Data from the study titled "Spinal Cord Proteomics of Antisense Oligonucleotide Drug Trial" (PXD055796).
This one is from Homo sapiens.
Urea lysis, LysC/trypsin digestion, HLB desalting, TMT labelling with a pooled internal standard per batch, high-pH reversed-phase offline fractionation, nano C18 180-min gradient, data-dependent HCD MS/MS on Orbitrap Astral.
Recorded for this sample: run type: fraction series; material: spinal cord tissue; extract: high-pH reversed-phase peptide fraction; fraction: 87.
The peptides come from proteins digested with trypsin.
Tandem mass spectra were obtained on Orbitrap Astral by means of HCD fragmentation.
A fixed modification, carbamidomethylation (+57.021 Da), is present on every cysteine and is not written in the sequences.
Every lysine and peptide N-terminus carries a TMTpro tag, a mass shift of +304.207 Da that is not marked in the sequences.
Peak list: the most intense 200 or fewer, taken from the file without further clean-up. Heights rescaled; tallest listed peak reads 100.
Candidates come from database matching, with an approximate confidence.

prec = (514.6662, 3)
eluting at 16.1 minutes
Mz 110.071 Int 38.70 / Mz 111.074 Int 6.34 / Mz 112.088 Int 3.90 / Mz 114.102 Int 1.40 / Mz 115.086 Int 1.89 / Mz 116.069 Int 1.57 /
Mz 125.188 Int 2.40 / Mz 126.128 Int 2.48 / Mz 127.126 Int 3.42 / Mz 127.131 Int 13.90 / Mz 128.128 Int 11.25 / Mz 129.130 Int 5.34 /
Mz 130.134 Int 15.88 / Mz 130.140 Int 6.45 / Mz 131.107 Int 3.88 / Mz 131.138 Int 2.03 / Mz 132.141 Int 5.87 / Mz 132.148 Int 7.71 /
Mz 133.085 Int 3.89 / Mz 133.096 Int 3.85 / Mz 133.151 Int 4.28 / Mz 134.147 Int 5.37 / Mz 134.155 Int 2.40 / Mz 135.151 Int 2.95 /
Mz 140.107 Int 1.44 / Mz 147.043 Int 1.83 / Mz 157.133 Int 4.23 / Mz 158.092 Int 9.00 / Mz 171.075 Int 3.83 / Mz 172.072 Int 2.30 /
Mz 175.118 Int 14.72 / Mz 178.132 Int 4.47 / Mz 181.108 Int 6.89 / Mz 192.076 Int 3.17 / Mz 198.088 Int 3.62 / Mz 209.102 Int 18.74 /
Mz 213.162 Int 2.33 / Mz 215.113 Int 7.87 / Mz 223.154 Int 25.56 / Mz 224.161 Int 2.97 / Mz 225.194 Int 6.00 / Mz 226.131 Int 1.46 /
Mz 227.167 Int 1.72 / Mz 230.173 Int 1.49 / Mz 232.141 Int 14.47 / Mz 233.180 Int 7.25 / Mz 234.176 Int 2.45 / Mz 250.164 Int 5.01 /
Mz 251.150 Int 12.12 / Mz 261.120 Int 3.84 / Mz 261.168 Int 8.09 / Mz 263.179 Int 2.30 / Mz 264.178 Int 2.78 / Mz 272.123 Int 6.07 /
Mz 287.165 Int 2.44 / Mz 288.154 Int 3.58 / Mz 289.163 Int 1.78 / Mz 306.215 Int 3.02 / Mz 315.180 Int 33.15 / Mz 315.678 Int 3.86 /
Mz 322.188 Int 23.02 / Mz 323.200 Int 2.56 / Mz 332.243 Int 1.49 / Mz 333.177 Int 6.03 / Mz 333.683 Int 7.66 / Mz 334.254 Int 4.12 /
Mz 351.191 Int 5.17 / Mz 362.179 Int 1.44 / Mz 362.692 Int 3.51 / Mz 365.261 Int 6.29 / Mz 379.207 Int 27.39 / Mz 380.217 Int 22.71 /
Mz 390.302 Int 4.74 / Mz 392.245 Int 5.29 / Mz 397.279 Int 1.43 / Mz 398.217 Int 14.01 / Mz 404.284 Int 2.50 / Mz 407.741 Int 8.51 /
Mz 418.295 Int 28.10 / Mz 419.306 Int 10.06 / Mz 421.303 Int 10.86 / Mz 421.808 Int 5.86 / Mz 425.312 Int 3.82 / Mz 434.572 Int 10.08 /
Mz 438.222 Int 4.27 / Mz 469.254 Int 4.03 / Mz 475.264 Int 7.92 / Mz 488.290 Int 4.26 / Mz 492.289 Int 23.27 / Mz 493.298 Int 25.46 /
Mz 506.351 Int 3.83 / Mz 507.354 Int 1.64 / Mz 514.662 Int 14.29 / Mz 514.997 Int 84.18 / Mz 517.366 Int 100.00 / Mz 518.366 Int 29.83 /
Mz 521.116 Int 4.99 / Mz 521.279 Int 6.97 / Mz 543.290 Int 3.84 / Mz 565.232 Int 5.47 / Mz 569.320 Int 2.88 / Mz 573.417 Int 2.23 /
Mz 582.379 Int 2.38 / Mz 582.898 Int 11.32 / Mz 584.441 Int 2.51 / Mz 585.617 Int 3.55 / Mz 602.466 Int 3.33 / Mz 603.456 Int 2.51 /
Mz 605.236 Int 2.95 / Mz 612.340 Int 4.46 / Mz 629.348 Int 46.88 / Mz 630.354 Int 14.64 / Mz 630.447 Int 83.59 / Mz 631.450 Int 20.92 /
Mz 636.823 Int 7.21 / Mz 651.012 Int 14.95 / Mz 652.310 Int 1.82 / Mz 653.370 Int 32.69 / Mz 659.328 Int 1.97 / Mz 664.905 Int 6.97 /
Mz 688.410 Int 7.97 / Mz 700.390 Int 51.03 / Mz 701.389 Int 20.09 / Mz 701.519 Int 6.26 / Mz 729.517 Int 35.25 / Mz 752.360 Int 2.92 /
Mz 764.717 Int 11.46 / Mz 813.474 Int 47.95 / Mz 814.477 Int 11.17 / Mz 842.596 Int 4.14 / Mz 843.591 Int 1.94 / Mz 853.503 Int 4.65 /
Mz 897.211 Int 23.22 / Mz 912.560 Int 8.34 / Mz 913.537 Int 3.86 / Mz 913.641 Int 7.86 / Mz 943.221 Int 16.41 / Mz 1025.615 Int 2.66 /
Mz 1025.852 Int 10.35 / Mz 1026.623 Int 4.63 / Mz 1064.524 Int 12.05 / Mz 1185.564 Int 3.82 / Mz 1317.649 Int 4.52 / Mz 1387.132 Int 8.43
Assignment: LVLVLAHLFGR
Certainty: 99%
Elemental formula: C68[13C]7H125N17[15N]2O15
Error: -0.7 ppm
Explained intensity: 61%
Protein's organism: Homo sapiens
Observed mass: 1540.977 Da
Order not shown by the fragments: none
Assigned peaks:
- H immonium, 110.071
- H immonium isotope, 111.074
- R-NH3 immonium, 112.088
- reporter, 126.128
- reporter, 127.126
- reporter, 127.131
- reporter, 128.128
- reporter, 129.130
- reporter, 130.134
- reporter, 130.140
- reporter, 131.138
- reporter, 132.141
- reporter, 132.148
- reporter, 133.151
- reporter, 134.147
- reporter, 134.155
- reporter, 135.151
- y1-NH3+, 158.092
- y1+, 175.118
- internal-AH-CO, 181.108
- internal-AH, 209.102
- y2-NH3+, 215.113
- internal-HL-CO, 223.154
- y2+, 232.141
- internal-HL, 251.150
- y5++, 315.180
- internal-LAH, 322.188
- y3-NH3+, 362.179
- y3+, 379.207
- a1+, 390.302
- internal-LVLA, 397.279
- internal-HLF, 398.217
- b1+, 418.295
- internal-VLVL, 425.312
- internal-AHLF, 469.254
- y4-NH3+, 475.264
- y4+, 492.289
- precursor+++, 514.662
- b2+, 517.366
- b2+ isotope, 518.366
- a3+, 602.466
- y5+, 629.348
- y5+ isotope, 630.354
- b3+, 630.447
- b3+ isotope, 631.450
- y6+, 700.390
- y6+ isotope, 701.389
- a4+, 701.519
- b4+, 729.517
- y7+, 813.474
- y7+ isotope, 814.477
- b5+, 842.596
- y8+, 912.560
- b6+, 913.641
- y9+, 1025.615